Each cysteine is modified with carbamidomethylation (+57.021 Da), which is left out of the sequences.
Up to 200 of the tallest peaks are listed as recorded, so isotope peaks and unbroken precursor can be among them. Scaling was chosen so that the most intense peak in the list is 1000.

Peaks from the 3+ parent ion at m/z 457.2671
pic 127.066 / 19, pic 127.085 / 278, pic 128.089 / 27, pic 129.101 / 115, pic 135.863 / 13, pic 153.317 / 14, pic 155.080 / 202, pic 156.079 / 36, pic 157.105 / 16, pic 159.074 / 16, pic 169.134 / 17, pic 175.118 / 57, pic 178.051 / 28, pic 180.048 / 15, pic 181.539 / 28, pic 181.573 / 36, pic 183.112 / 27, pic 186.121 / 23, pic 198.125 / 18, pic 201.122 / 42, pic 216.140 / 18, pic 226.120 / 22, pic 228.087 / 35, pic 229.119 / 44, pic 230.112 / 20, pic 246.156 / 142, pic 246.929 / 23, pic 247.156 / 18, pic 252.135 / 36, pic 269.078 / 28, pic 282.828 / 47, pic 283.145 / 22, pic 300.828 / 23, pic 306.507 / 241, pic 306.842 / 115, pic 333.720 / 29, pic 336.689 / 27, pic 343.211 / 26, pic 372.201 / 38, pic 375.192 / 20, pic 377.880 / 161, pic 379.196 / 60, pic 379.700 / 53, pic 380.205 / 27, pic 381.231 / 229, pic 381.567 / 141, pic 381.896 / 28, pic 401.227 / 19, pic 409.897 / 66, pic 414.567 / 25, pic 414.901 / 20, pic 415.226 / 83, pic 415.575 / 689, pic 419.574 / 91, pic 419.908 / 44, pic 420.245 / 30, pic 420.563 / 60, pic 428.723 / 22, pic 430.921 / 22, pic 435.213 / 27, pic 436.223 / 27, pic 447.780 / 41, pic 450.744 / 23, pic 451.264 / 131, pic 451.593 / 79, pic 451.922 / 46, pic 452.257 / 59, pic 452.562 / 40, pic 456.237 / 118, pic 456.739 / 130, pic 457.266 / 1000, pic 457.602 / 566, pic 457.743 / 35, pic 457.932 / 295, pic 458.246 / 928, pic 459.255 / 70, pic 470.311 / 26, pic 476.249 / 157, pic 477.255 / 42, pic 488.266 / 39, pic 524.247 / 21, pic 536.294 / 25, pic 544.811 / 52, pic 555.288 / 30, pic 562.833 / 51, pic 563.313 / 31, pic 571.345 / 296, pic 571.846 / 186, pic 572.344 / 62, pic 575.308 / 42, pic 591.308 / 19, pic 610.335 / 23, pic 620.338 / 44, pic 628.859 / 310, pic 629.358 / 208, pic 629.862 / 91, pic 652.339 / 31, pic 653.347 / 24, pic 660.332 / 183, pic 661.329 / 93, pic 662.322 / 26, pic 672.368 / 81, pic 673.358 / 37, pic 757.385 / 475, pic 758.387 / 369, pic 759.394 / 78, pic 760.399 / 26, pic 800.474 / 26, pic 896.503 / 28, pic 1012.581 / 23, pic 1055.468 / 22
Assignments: y1 +R at 175.118 | y2 +A at 246.156 | y3 +E at 375.192 | y4 +T at 476.249 | y5 +V at 575.308 | y6 +P at 672.368 | y6++ at 336.689 | y7 +K at 800.474 | y10++ +GKR at 571.345 | y10+++ at 381.231 | y11++ +D at 628.859 | y11+++ at 419.574 | b2 +LD at 229.119 | b8++ at 447.780 | b10++ +TE at 562.833 | y4-NH3++ at 230.112 | y11-NH3++ at 620.338 | a2 at 201.122 | prec-H2O+++ at 451.264 | prec+++ at 457.266 | y10+++ M+1 at 381.567 | y11+++ M+1 at 419.908 | y11+++ M+2 at 420.245 | prec+++ M+1 at 457.602 | prec+++ M+2 at 457.932 | y4 M+1 at 477.255 | y10++ M+1 at 571.846 | y10++ M+2 at 572.344 | y11++ M+1 at 629.358 | y11++ M+2 at 629.862
Peptide: LDGKRKPVTEAR
How sure: 0.99
Formula: C58H104N20O18 | Theoretical neutral mass: 1368.7837 Da | Matched intensity: 42% | Cleavages seen: 9 of 11 | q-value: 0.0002 | Protein: Lactotransferrin (LTF, P02788) | Location: 595-606 | Protein's organism: Homo sapiens

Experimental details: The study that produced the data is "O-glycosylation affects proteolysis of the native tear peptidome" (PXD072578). The analysed material came from Homo sapiens. Digestion protocol: none (no protease). Acquisition: HCD on Orbitrap Eclipse.